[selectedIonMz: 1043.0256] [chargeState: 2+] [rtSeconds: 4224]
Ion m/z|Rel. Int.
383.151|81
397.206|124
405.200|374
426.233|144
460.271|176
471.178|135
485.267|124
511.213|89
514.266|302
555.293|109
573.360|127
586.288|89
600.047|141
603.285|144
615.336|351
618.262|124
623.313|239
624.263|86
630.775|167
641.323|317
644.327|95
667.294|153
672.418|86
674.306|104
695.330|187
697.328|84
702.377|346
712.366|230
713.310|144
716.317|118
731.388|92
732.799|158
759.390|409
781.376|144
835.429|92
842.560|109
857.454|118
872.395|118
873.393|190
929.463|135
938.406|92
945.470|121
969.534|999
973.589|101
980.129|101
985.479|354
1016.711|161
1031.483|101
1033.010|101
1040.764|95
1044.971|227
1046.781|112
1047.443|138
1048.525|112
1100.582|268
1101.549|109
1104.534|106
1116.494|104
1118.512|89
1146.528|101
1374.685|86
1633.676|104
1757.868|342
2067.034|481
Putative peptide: DLVNAGAAC(cam)IMPLGSPIGSNK (good, 90%)
Mods: carbamidomethylation on C9; Monoisotopic mass: 2084.0394 Da
Peak assignments:
y6 615.336
y7 702.377
y8 759.390
y10 969.534
y10²⁺ 485.267
y11 1100.582
y18 1757.868
b7 641.323
b8 712.366
b9 872.395
b10 985.479
b7-H2O 623.313
b8-NH3 695.330

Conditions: Protein digestion was performed with trypsin.